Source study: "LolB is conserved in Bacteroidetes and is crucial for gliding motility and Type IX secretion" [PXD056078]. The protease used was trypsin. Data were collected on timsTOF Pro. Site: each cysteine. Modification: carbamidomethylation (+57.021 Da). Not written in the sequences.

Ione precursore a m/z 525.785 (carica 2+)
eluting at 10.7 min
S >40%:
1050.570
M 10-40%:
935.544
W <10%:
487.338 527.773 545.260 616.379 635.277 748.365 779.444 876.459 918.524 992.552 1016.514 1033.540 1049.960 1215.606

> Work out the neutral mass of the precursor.
1049.555 Da; that is (m/z − 1.00728) times 2.

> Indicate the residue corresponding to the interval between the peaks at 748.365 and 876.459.
The difference is 128.094, which corresponds to lysine (K), residue mass 128.095.

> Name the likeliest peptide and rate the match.
DRYEALKR
P(correct): 0.99

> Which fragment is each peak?
487.34  y4
616.38  y5
635.28  b5
748.37  b6
779.44  y6
876.46  b7
918.52  y7-17
935.54  y7
1050.57  parent

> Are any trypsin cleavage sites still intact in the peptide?
Yes; the enzyme missed 2, after R2 and K7.

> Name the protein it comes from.
RNA helicase (SAMN05444388_105149, A0A1M7BQJ1), residues 228 to 235 (other genes whose proteins hold it: 1).

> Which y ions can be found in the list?
y4, y5, y6 and y7.